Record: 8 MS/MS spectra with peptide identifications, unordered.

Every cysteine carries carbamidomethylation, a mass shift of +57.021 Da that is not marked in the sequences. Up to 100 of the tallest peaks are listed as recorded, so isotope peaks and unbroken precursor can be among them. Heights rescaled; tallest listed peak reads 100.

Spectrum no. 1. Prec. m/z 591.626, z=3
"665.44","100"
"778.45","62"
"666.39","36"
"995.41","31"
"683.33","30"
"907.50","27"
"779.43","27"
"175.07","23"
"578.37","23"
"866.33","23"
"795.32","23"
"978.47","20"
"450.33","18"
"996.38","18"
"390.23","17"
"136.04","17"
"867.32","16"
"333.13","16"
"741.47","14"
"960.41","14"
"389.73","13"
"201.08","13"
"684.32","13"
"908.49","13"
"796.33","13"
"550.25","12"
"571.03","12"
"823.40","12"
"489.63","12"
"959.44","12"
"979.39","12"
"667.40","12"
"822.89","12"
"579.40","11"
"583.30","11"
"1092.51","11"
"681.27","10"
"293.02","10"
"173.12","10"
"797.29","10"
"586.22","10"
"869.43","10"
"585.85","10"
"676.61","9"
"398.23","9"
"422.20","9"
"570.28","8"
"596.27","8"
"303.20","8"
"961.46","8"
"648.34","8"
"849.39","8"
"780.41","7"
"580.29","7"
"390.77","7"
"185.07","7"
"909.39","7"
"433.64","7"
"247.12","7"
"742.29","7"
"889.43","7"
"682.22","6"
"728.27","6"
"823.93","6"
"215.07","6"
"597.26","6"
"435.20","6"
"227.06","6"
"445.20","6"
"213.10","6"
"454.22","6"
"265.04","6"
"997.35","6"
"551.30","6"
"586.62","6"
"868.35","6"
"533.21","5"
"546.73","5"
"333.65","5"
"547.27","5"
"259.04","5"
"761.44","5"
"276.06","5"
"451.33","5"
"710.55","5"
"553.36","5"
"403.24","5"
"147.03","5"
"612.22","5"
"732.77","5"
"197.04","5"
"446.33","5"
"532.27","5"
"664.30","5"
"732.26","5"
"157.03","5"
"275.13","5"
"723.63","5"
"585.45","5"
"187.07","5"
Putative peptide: KYEEMNAEISQFKR - 99%
Formula: C77H121N21O25S
Calculated monoisotopic mass: 1771.8563 Da
Intensity explained: 56%
Assignments: [(665.44, "y5"), (778.45, "y6"), (666.39, "y5 13C"), (995.41, "b8"), (907.50, "y7"), (779.43, "y6 13C"), (175.07, "y1"), (578.37, "y4"), (866.33, "b7"), (795.32, "b6"), (978.47, "y8"), (450.33, "y3"), (996.38, "b8 13C"), (136.04, "immonium Y"), (867.32, "b7 13C"), (741.47, "y12^2"), (908.49, "y7 13C"), (796.33, "b6 13C"), (550.25, "b4"), (979.39, "y8 13C"), (822.89, "y13^2"), (579.40, "y4 13C"), (1092.51, "y9"), (681.27, "b5"), (585.85, "precursor-H2O^3"), (398.23, "b6^2"), (303.20, "y2"), (648.34, "y5-NH3"), (433.64, "b7^2"), (454.22, "y7^2"), (551.30, "b4 13C"), (533.21, "b4-NH3"), (761.44, "y6-NH3"), (451.33, "y3 13C"), (532.27, "b4-H2O"), (664.30, "b5-NH3"), (275.13, "b2-NH3")]

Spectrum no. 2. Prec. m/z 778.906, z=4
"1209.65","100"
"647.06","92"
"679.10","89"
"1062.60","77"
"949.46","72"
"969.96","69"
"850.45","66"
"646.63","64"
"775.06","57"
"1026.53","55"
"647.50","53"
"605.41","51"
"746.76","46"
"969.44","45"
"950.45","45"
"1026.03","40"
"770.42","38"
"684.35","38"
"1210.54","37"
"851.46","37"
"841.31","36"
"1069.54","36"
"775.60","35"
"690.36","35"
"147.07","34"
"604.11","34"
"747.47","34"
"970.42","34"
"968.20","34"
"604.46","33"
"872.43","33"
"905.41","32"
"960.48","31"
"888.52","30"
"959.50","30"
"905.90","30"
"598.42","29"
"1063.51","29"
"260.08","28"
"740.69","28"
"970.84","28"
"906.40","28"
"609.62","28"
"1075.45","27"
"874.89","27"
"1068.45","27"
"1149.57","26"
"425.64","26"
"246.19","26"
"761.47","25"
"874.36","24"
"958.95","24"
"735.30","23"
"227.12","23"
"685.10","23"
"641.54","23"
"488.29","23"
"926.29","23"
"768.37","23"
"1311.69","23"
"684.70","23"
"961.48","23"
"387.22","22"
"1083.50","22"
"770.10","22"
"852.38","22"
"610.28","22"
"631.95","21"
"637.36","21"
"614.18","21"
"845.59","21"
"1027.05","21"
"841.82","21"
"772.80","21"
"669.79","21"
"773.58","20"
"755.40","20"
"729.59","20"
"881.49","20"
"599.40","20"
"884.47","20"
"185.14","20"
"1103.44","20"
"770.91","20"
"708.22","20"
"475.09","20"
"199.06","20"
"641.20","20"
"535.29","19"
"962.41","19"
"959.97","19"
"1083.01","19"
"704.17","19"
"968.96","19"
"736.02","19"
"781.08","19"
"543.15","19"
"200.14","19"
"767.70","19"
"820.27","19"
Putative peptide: [+42.0106]-AQKRPACTLKPECVQQLLVCSQEAKK - 85%; or AQKRPACTLK[+42.0106]PECVQQLLVCSQEAKK - 10%
The doubt is over which residue is modified.
Formula: C131H226N40O41S3
Calculated monoisotopic mass: 3111.5991 Da
Intensity explained: 21%
Assignments for the first candidate: [(1062.60, "y9"), (949.46, "y8"), (969.96, "b16^2"), (850.45, "y7"), (950.45, "y8 13C"), (1026.03, "b17^2"), (684.35, "b17^3"), (851.46, "y7 13C"), (841.31, "b14^2"), (690.36, "y6"), (147.07, "y1"), (604.11, "b15^3"), (905.41, "b15^2"), (1063.51, "y9 13C"), (958.95, "y16^2")]

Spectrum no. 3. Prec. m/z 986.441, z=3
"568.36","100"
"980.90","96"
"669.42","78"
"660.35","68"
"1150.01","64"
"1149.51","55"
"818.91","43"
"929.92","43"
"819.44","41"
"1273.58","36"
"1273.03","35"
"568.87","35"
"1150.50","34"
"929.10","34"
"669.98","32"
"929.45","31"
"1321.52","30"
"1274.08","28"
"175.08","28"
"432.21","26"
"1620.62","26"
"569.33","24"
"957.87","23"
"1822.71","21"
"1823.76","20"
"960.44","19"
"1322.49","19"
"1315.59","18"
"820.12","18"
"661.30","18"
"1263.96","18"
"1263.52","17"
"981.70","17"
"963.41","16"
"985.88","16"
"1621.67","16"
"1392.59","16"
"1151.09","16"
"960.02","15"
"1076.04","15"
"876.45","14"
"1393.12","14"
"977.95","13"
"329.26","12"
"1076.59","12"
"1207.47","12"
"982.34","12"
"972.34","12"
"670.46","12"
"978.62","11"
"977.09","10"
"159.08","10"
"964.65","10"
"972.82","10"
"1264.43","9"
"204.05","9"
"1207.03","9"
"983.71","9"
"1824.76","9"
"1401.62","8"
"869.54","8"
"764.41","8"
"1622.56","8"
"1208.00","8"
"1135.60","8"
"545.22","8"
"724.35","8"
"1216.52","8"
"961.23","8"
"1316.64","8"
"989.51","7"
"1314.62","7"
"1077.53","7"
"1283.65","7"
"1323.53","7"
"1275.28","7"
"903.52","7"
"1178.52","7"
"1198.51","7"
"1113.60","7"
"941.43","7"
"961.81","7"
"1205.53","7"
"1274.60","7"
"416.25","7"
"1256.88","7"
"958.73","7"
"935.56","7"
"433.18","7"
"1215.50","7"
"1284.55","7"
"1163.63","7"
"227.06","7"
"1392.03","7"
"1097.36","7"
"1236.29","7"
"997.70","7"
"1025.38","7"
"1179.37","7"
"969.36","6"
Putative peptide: GDRSEDFGVNEDLADSDARALYEAGER - 99%
Formula: C121H185N37O50
Calculated monoisotopic mass: 2956.3071 Da
Intensity explained: 41%
Assignments: [(568.36, "y10^2"), (669.42, "y12^2"), (660.35, "b6"), (1150.01, "y21^2"), (818.91, "y15^2"), (929.10, "y25^3"), (1321.52, "b12"), (175.08, "y1"), (432.21, "y4"), (1620.62, "b15"), (1822.71, "b17"), (1823.76, "b17 13C"), (1322.49, "b12 13C"), (1263.96, "b23^2"), (963.41, "b9"), (1621.67, "b15 13C"), (1392.59, "b26^2"), (1076.04, "y20^2"), (876.45, "y16^2"), (1393.12, "y25^2"), (329.26, "b3"), (1207.47, "y22^2"), (1135.60, "y10"), (545.22, "b5"), (724.35, "y6"), (1178.52, "a11"), (941.43, "y17^2"), (416.25, "b4"), (433.18, "y4 13C"), (1025.38, "b19^2")]

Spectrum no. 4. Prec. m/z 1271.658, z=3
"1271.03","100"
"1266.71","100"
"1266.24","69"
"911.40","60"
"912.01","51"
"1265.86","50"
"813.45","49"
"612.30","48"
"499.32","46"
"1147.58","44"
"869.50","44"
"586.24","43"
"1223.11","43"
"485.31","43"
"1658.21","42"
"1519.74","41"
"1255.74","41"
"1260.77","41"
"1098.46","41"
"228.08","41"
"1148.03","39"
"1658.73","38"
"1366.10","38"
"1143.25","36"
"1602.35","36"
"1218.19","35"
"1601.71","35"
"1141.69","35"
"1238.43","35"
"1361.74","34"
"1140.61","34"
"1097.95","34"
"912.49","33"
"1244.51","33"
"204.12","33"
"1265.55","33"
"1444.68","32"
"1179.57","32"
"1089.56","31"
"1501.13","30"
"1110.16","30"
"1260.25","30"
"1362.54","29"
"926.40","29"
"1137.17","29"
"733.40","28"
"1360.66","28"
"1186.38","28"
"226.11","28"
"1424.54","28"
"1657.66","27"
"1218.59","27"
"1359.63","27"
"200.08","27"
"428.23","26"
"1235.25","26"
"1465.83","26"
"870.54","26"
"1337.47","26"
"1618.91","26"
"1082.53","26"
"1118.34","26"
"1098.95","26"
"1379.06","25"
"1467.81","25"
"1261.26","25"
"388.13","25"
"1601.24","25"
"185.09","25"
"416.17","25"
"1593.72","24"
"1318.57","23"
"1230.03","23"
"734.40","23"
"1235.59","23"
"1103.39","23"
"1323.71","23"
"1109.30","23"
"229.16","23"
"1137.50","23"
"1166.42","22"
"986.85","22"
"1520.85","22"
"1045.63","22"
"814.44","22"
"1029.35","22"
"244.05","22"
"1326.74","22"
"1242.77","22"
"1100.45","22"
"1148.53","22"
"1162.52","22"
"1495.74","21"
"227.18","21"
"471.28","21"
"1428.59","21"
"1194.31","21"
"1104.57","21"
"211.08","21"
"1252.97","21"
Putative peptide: AADKLIQNLDANHDGRISFDEYWTLIGGITGPIAK - 90%
Formula: C171H266N46O53
Calculated monoisotopic mass: 3811.9533 Da
Intensity explained: 33%
Assignments: [(911.40, "y25^3"), (1265.86, "precursor-H2O^3"), (813.45, "y9"), (612.30, "b6"), (499.32, "b5"), (1147.58, "y21^2"), (586.24, "y6"), (1223.11, "b34^3"), (485.31, "y5"), (1658.21, "y30^2"), (1519.74, "b14"), (1098.46, "b20^2"), (1366.10, "y25^2"), (1143.25, "y31^3"), (1601.71, "y29^2"), (1140.61, "y12"), (1244.51, "b22^2"), (1444.68, "b25^2"), (1501.13, "b26^2"), (200.08, "y2-H2O"), (428.23, "y4"), (1235.25, "b22-H2O^2"), (1337.47, "b23^2"), (1618.91, "y15"), (1082.53, "b10"), (1520.85, "b14 13C"), (814.44, "y9 13C"), (1326.74, "y13"), (1162.52, "b21^2"), (471.28, "a5")]

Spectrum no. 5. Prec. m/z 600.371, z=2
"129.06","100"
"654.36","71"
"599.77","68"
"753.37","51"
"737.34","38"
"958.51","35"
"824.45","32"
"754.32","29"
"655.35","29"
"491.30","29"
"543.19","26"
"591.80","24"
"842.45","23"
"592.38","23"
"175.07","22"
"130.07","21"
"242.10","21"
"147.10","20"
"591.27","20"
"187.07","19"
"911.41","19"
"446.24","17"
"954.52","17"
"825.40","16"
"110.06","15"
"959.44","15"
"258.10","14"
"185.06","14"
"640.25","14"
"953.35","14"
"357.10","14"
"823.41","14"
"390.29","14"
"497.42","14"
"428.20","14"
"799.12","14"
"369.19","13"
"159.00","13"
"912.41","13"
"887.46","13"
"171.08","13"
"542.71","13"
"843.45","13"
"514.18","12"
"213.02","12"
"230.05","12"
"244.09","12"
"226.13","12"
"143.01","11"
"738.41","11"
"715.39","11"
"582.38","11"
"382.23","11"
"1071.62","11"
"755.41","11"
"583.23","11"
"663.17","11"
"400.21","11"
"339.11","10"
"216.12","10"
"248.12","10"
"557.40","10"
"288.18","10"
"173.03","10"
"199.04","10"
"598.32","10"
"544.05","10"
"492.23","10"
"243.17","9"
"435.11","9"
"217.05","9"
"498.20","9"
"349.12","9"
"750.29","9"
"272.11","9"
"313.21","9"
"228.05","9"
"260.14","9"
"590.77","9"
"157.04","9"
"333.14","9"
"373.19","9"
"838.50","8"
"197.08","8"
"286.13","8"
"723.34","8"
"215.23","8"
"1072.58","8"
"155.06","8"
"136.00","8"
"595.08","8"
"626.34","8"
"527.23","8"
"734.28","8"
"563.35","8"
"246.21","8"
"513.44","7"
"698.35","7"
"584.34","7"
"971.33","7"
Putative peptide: KLAALEKAEVK - 99%
Formula: C54H98N14O16
Calculated monoisotopic mass: 1198.7285 Da
Intensity explained: 23%
Assignments: [(129.06, "y1-H2O"), (737.34, "b7-NH3"), (958.51, "y9"), (242.10, "b2"), (147.10, "y1"), (591.27, "precursor-H2O^2"), (446.24, "y4"), (954.52, "b9"), (959.44, "y9 13C"), (428.20, "y4-H2O"), (887.46, "y8"), (738.41, "b7-NH3 13C"), (1071.62, "y10"), (313.21, "b3"), (1072.58, "y10 13C"), (626.34, "b6"), (246.21, "y2")]

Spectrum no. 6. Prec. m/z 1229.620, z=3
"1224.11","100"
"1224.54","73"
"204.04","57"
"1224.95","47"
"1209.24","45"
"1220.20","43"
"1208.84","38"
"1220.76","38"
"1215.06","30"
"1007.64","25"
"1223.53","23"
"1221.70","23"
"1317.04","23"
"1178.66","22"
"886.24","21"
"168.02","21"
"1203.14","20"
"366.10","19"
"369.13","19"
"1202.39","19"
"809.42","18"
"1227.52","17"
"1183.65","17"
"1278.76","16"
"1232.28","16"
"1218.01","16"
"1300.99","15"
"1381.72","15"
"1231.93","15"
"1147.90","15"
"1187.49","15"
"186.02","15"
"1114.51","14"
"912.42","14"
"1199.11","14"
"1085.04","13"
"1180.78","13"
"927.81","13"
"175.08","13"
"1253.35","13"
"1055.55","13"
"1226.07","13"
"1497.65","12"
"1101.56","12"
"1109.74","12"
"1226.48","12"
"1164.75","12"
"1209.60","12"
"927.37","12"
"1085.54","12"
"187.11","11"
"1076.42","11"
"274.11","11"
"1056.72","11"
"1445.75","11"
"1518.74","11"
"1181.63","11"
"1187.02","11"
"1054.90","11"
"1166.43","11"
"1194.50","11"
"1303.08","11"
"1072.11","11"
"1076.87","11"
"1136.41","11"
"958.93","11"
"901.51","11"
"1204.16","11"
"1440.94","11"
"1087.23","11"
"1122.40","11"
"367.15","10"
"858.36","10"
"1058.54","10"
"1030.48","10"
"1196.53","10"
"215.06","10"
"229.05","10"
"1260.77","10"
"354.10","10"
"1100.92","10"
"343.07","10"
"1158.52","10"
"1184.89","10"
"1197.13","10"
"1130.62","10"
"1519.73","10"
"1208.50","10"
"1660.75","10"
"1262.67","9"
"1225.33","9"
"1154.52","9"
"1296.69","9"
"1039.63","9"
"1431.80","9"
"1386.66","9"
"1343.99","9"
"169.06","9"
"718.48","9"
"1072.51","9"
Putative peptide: LVRPEVDVMCTAFHDNEETFLKKYLYEIAR - 99%
Formula: C166H256N42O49S2
Calculated monoisotopic mass: 3685.8273 Da
Intensity explained: 15%
Assignments: [(1007.64, "b17^2 or y16-H2O^2"), (886.24, "b15^2"), (369.13, "b3"), (809.42, "b7"), (1183.65, "y9"), (1278.76, "y10-H2O"), (1085.04, "y17^2"), (175.08, "y1"), (1055.55, "y8"), (1497.65, "y24^2"), (927.37, "y7 or y22^3"), (1518.74, "b13 or b25^2"), (1072.11, "b18^2"), (958.93, "y15^2"), (1122.40, "b19^2"), (1158.52, "y18^2"), (1296.69, "y10"), (1039.63, "b9")]

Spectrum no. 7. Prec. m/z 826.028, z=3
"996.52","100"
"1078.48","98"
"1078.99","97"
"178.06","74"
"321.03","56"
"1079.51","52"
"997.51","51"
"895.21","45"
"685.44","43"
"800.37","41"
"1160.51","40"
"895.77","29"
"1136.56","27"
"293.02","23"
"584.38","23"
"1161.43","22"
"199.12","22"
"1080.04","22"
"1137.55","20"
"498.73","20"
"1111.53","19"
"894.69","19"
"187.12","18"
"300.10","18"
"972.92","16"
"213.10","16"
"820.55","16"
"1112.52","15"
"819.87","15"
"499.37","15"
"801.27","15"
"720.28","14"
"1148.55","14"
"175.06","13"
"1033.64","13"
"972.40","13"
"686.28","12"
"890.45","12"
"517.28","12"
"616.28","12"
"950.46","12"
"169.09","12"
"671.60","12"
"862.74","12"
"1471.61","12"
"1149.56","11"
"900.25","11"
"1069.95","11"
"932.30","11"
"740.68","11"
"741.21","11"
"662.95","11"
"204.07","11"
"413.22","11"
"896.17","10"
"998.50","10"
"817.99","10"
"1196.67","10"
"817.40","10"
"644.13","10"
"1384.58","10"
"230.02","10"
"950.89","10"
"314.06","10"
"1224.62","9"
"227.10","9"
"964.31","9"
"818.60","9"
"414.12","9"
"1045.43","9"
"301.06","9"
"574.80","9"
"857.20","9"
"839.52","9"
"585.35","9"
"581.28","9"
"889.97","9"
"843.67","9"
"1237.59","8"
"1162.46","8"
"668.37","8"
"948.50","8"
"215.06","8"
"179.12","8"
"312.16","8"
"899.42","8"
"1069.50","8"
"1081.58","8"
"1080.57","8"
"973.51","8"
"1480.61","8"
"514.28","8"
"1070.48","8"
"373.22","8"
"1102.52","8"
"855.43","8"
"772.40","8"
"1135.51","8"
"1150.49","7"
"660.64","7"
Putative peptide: CCPDTCGIKCLDPVDTPNPTR - 99%
Formula: C99H162N30O36S4
Calculated monoisotopic mass: 2475.0651 Da
Intensity explained: 36%
Assignments: [(996.52, "y9"), (1078.48, "y19^2"), (321.03, "b2"), (997.51, "y9 13C"), (685.44, "y6"), (800.37, "y7"), (293.02, "a2 or y5^2"), (584.38, "y5"), (498.73, "y9^2"), (1111.53, "y10"), (187.12, "y3^2"), (972.92, "y17^2"), (1112.52, "y10 13C"), (801.27, "y7 13C"), (175.06, "y1"), (686.28, "y6 13C"), (1384.58, "y12"), (1224.62, "y11"), (964.31, "b8"), (585.35, "y5 13C"), (668.37, "y6-NH3"), (899.42, "y8"), (1069.50, "y19-H2O^2"), (1480.61, "b12"), (373.22, "y3")]

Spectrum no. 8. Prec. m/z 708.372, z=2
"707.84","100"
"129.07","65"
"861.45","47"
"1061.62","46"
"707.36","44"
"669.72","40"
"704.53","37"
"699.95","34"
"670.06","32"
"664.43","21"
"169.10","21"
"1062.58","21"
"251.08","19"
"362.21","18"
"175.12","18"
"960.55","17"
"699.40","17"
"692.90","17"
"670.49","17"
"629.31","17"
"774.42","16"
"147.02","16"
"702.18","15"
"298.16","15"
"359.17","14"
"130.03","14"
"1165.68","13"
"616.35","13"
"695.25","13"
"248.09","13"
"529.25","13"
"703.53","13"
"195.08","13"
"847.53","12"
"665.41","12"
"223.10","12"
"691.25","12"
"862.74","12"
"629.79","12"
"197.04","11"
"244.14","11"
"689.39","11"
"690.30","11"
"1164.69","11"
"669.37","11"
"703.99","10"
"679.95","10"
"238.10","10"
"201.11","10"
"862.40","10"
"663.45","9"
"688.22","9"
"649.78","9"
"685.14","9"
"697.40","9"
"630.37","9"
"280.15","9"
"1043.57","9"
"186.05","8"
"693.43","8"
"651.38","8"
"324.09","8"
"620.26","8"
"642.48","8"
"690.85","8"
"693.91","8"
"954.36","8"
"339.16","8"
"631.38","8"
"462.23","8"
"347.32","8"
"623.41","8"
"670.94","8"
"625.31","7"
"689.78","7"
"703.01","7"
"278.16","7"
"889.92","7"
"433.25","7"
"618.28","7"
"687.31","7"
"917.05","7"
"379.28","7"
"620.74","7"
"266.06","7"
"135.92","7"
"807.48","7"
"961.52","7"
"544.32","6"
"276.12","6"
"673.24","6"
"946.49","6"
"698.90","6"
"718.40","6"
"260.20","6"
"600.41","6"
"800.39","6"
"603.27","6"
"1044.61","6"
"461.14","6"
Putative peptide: IHKM[+15.9949]DAELNVTK selected as M+1 - 90%; or AGFPGGGNTQVVSPK - 5%
More than one sequence is compatible with the scan.
Formula: C60H103N17O20S
Calculated monoisotopic mass: 1413.7286 Da
Intensity explained: 17%
Assignments for the first candidate: [(129.07, "y1-H2O"), (251.08, "b2"), (362.21, "b3-NH3"), (774.42, "y7"), (147.02, "y1"), (695.25, "b6-NH3"), (248.09, "y2"), (703.53, "y6"), (223.10, "a2"), (1164.69, "y10"), (651.38, "y11^2"), (954.36, "b8"), (347.32, "y3"), (379.28, "b3"), (698.90, "precursor-H2O^2"), (461.14, "y4")]

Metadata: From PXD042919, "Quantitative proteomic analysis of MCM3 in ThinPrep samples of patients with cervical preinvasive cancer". The sample originates from Homo sapiens. Proteins were proteolysed with trypsin. Fragments were measured at unit resolution, so match them within 0.5 m/z.